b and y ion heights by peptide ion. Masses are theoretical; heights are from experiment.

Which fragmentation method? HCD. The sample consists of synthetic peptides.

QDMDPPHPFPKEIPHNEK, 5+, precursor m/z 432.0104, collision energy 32
147.113[19] [y(1)]
244.093[8] [b(2)]
264.132[3] [y(4)^2]
276.155[5] [y(2)]
312.659[31] [y(5)^2]
364.533[8] [y(9)^3]
369.201[6] [y(6)^2]
390.198[29] [y(3)]
433.722[3] [y(7)^2]
445.907[14] [y(11)^3]
490.160[4] [b(4)]
491.593[10] [y(12)^3]
497.769[10] [y(8)^2]
523.944[10] [y(13)^3]
527.257[22] [y(4)]
546.296[56] [y(9)^2]
556.295[15] [y(14)^3]
619.830[11] [y(10)^2]
624.310[100] [y(5)]
668.356[41] [y(11)^2]
736.886[4] [y(12)^2]
737.394[15] [y(6)]
785.412[3] [y(13)^2]
866.437[17] [y(7)]
994.532[5] [y(8)]
1091.584[15] [y(9)]
1335.706[2] [y(11)]

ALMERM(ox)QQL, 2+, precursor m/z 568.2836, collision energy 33
132.102[17] [y(1)]
185.128[100] [b(2)]
260.160[10] [y(2)]
316.169[8] [b(3)]
438.707[6] [b(7)^2]
445.212[5] [b(4)]
476.223[3] [y(7)^2]
502.736[6] [b(8)^2]
535.254[1] [y(4)]
601.313[17] [b(5)]
691.356[22] [y(5)]
748.348[14] [b(6)]
820.398[57] [y(6)]
876.407[43] [b(7)]
951.439[99] [y(7)]
1004.465[12] [b(8)]
1064.523[2] [y(8)]

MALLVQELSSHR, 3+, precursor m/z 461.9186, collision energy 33
156.593[1] [y(2)^2]
175.119[33] [y(1)]
200.109[2] [y(3)^2]
203.085[68] [b(2)]
243.625[6] [y(4)^2]
300.167[6] [y(5)^2]
312.178[11] [y(2)]
316.169[39] [b(3)]
364.688[1] [y(6)^2]
399.210[28] [y(3)]
428.717[13] [y(7)^2]
429.253[12] [b(4)]
478.251[27] [y(8)^2]
486.242[100] [y(4)]
528.321[7] [b(5)]
534.793[15] [y(9)^2]
591.336[9] [y(10)^2]
599.326[59] [y(5)]
626.854[7] [y(11)^2]
656.380[2] [b(6)]
728.369[70] [y(6)]
785.423[2] [b(7)]
856.427[68] [y(7)]
955.496[33] [y(8)]
1068.580[8] [y(9)]

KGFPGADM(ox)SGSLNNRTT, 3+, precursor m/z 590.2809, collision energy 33
120.066[32] [y(1)]
186.124[10] [b(2)]
221.113[6] [y(2)]
333.192[42] [b(3)]
337.169[6] [b(7)^2]
359.696[3] [y(6)^2]
377.214[10] [y(3)]
410.687[9] [b(8)^2]
430.245[7] [b(4)]
454.203[3] [b(9)^2]
482.713[3] [b(10)^2]
487.266[6] [b(5)]
491.257[38] [y(4)]
526.229[6] [b(11)^2]
548.756[3] [y(10)^2]
558.303[22] [b(6)]
605.300[100] [y(5)]
673.330[52] [b(7)]
718.384[35] [y(6)]
718.825[7] [y(14)^2]
805.416[30] [y(7)]
820.366[14] [b(8)]
862.438[20] [y(8)]
907.398[4] [b(9)]
949.470[14] [y(9)]
964.419[4] [b(10)]
1051.451[9] [b(11)]

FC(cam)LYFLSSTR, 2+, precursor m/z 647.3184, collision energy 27
175.119[2] [y(1)]
276.167[2] [y(2)]
308.106[80] [b(2)]
363.199[7] [y(3)]
421.190[35] [b(3)]
450.231[27] [y(4)]
563.315[32] [y(5)]
573.784[7] [y(9)^2]
584.254[7] [b(4)]
710.383[63] [y(6)]
731.322[3] [b(5)]
844.406[1] [b(6)]
873.446[88] [y(7)]
986.531[100] [y(8)]
1146.561[6] [y(9)]

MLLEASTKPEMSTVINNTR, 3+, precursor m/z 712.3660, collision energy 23
245.132[55] [b(2)]
358.216[18] [b(3)]
487.258[18] [b(4)]
504.252[27] [y(4)]
558.296[9] [b(5)]
617.337[64] [y(5)]
631.314[18] [y(11)^2]
716.405[27] [y(6)]
745.885[18] [y(13)^2]
789.401[45] [y(14)^2]
816.423[9] [b(15)^2]
817.453[9] [y(7)]
824.920[64] [y(15)^2]
889.441[73] [y(16)^2]
904.485[9] [y(8)]
945.983[100] [y(17)^2]
1002.525[9] [y(18)^2]

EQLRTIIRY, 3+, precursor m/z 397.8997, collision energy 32
182.081[89] [y(1)]
258.108[7] [b(2)]
333.203[11] [y(5)^2]
338.182[20] [y(2)]
411.253[66] [y(6)^2]
451.266[100] [y(3)]
467.795[48] [y(7)^2]
527.294[11] [b(4)]
531.825[14] [y(8)^2]
564.350[27] [y(4)]
665.398[27] [y(5)]

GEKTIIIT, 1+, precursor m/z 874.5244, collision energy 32
187.071[4] [b(2)]
233.150[5] [y(2)]
315.166[37] [b(3)]
416.214[60] [b(4)]
529.298[87] [b(5)]
642.382[100] [b(6)]
688.460[5] [y(6)]
755.466[46] [b(7)]

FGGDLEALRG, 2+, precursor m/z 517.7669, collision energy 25
205.097[48] [b(2)]
232.140[12] [y(2)]
262.119[15] [b(3)]
345.224[11] [y(3)]
377.146[35] [b(4)]
415.722[5] [y(8)^2]
416.262[49] [y(4)]
480.251[8] [b(9)^2]
490.230[17] [b(5)]
545.304[84] [y(5)]
658.388[47] [y(6)]
773.415[22] [y(7)]
830.437[90] [y(8)]
887.458[100] [y(9)]

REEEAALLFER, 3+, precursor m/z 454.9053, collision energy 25
175.119[8] [y(1)]
226.119[3] [y(3)^2]
272.622[1] [b(4)^2]
282.661[12] [y(4)^2]
304.162[10] [y(2)]
308.140[5] [b(5)^2]
339.203[5] [y(5)^2]
343.659[7] [b(6)^2]
400.201[3] [b(7)^2]
415.194[3] [b(3)]
451.230[99] [y(3)]
544.236[19] [b(4)]
564.314[93] [y(4)]
615.273[47] [b(5)]
677.398[32] [y(5)]
686.310[100] [b(6)]
748.435[8] [y(6)]
799.394[53] [b(7)]
912.479[3] [b(8)]